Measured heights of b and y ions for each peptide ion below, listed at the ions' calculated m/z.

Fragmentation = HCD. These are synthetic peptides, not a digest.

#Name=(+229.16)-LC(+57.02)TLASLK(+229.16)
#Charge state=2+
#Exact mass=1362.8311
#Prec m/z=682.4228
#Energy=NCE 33
343.254/100 <b1>
376.276/75 <y1>
489.360/33 <y2>
503.285/51 <b2>
576.392/64 <y3>
604.333/47 <b3>
647.429/78 <y4>
717.417/54 <b4>
760.513/34 <y5>
788.454/53 <b5>
861.561/33 <y6>
875.486/33 <b6>
988.570/14 <b7>
1021.591/58 <y7>

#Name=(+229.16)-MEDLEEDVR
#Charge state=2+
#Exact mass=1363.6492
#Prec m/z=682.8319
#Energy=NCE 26
175.119/7 <y1>
274.187/100 <y2>
361.211/2 <b1>
389.214/2 <y3>
490.253/2 <b2>
518.257/4 <y4>
605.280/13 <b3>
718.364/4 <b4>
760.384/9 <y6>
847.407/7 <b5>
976.449/4 <b6>
1091.476/52 <b7>

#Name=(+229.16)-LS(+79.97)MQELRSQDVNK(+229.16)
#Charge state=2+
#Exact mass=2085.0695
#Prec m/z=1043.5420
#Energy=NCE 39
343.254/46 <b1>
376.276/60 <y1>
490.319/36 <y2>
589.387/100 <y3>
594.849/20 <y8²⁺>
704.414/13 <y4>
723.399/4 <y10²⁺>
788.919/14 <y11²⁺>
832.473/9 <y5>
919.505/22 <y6>
1075.606/4 <y7>
1188.690/10 <y8>

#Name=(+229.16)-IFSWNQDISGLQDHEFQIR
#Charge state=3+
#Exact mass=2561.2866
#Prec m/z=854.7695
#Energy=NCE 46
175.119/39 <y1>
288.203/11 <y2>
343.254/96 <b1>
416.262/11 <y3>
490.323/85 <b2>
563.330/32 <y4>
577.355/100 <b3>
692.373/17 <y5>
763.434/16 <b4>
829.432/38 <y6>
877.477/16 <b5>
944.458/7 <y7>
1005.536/3 <b6>
1072.517/4 <y8>
1120.562/12 <b7>
1329.655/2 <y11>

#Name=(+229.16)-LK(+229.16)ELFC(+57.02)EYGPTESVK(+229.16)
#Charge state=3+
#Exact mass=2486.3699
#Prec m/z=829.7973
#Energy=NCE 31
343.254/4 <b1>
350.760/4 <b2²⁺>
376.276/38 <y1>
415.281/18 <b3²⁺>
445.263/34 <y6²⁺>
471.823/20 <b4²⁺>
473.774/12 <y7²⁺>
475.344/18 <y2>
545.357/24 <b5²⁺>
555.306/8 <y8²⁺>
562.376/44 <y3>
625.373/26 <b6²⁺>
689.894/100 <b7²⁺>
691.419/24 <y4>
700.512/2 <b2>
771.426/76 <b8²⁺>
792.466/16 <y5>
799.936/84 <b9²⁺>
848.463/2 <b10²⁺>
889.519/48 <y6>
898.987/10 <b11²⁺>
942.639/6 <b4>
946.541/60 <y7>
963.508/14 <b12²⁺>
1007.024/8 <b13²⁺>
1056.558/4 <b14²⁺>
1073.069/4 <y14²⁺>
1089.707/6 <b5>
1109.604/20 <y8>
1238.647/6 <y9>
1249.738/4 <b6>
1378.781/12 <b7>
1398.677/6 <y10>
1541.844/10 <b8>
1545.746/2 <y11>
1598.865/12 <b9>

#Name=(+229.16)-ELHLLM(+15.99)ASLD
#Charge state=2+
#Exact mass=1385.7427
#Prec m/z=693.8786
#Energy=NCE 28
247.129/6 <y2>
334.161/3 <y3>
359.213/1 <b1>
405.198/3 <y4>
418.266/24 <b5²⁺>
472.297/6 <b2>
491.783/100 <b6²⁺>
527.302/89 <b7²⁺>
552.233/8 <y5>
570.818/75 <b8²⁺>
609.356/19 <b3>
627.360/17 <b9²⁺>
665.317/4 <y6>
722.440/24 <b4>
778.401/1 <y7>
835.524/26 <b5>
982.559/7 <b6>
1053.596/3 <b7>
1140.628/1 <b8>

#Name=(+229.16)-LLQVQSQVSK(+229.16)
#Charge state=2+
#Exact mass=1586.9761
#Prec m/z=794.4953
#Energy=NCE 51
343.254/100 <b1>
376.276/11 <y1>
456.338/52 <b2>
463.308/16 <y2>
562.376/5 <y3>
584.397/43 <b3>
683.465/7 <b4>
690.435/1 <y4>
777.467/2 <y5>
811.524/4 <b5>
898.556/1 <b6>

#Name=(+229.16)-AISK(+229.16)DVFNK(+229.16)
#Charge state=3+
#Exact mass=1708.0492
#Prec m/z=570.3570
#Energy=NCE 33
301.207/15 <b1>
376.276/25 <y1>
414.291/8 <b2>
429.794/6 <b4²⁺>
487.308/100 <b5²⁺>
490.319/11 <y2>
501.323/3 <b3>
536.842/23 <b6²⁺>
604.874/5 <y6²⁺>
610.376/11 <b7²⁺>
637.387/16 <y3>
648.390/16 <y7²⁺>
667.398/9 <b8²⁺>
704.932/19 <y8²⁺>
736.456/26 <y4>
851.482/4 <y5>
973.608/1 <b5>

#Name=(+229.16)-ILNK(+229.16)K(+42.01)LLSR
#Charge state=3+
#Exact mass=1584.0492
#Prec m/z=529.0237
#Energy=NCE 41
175.119/70 <y1>
262.151/14 <y2>
343.254/42 <b1>
375.235/13 <y3>
456.338/17 <b2>
464.323/41 <b4²⁺>
488.319/17 <y4>
508.345/8 <y6²⁺>
549.376/100 <b5²⁺>
565.366/19 <y7²⁺>
570.381/14 <b3>
605.918/67 <b6²⁺>
621.908/57 <y8²⁺>
658.425/12 <y5>
662.460/24 <b7²⁺>
705.976/36 <b8²⁺>
1129.725/4 <y7>
1242.810/4 <y8>

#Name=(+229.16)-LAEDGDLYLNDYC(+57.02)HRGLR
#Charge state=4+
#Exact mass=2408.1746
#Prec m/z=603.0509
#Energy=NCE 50
175.119/44 <y1>
288.203/3 <y2>
319.696/5 <y5²⁺>
343.254/64 <b1>
345.224/18 <y3>
399.711/3 <y6²⁺>
414.291/51 <b2>
481.243/19 <y7²⁺>
501.326/2 <y4>
538.756/3 <y8²⁺>
543.334/35 <b3>
595.778/4 <y9²⁺>
638.385/2 <y5>
652.320/5 <y10²⁺>
658.361/39 <b4>
715.382/15 <b5>
830.409/100 <b6>
943.493/7 <b7>

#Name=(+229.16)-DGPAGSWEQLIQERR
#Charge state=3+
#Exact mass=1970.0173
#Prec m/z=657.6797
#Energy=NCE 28
166.114/85 <y2²⁺>
175.119/44 <y1>
230.635/2 <y3²⁺>
294.664/3 <y4²⁺>
331.220/16 <y2>
345.197/30 <b1>
351.206/4 <y5²⁺>
402.219/12 <b2>
407.748/6 <y6²⁺>
460.263/2 <y3>
471.778/37 <y7²⁺>
536.299/7 <y8²⁺>
570.308/19 <b4>
588.321/11 <y4>
627.330/28 <b5>
629.339/6 <y9²⁺>
672.855/3 <y10²⁺>
701.405/14 <y5>
714.362/70 <b6>
736.884/2 <y12²⁺>
785.410/13 <y13²⁺>
813.921/100 <y14²⁺>
898.960/38 <b14²⁺>
900.441/42 <b7>
942.548/6 <y7>
1029.484/39 <b8>
1071.591/4 <y8>
1157.542/24 <b9>
1270.627/10 <b10>
1383.711/5 <b11>
1511.769/3 <b12>
1640.812/13 <b13>

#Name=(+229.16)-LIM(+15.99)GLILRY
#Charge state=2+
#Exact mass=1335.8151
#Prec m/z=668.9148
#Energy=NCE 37
182.081/8 <y1>
338.182/9 <y2>
343.254/100 <b1>
451.266/6 <y3>
456.338/43 <b2>
564.350/7 <y4>
578.378/11 <b8²⁺>
603.374/7 <b3>
660.395/32 <b4>
677.434/5 <y5>
734.456/38 <y6>
773.479/41 <b5>
881.491/7 <y7>
886.563/28 <b6>
994.575/11 <y8>
999.647/5 <b7>

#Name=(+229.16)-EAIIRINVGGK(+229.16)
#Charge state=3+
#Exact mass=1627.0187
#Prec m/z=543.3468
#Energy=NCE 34
359.213/18 <b1>
376.276/22 <y1>
406.763/45 <b5²⁺>
430.250/15 <b2>
433.297/20 <y2>
463.305/5 <b6²⁺>
490.319/100 <y3>
520.327/19 <b7²⁺>
589.387/27 <y4>
599.895/11 <y9²⁺>
635.414/57 <y10²⁺>
656.418/18 <b4>
703.430/22 <y5>
816.514/15 <y6>

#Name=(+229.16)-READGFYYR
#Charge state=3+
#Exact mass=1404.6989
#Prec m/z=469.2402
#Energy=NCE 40
175.119/100 <y1>
193.639/21 <b1²⁺>
258.161/17 <b2²⁺>
293.679/9 <b3²⁺>
338.182/31 <y2>
351.193/75 <b4²⁺>
379.703/34 <b5²⁺>
386.271/4 <b1>
453.238/31 <b6²⁺>
501.246/50 <y3>
534.769/10 <b7²⁺>
586.351/6 <b3>
616.301/4 <b8²⁺>
648.314/15 <y4>
701.378/13 <b4>
705.336/61 <y5>
758.399/14 <b5>
820.362/10 <y6>
891.400/9 <y7>
905.468/16 <b6>
1020.442/7 <y8>
1068.531/2 <b7>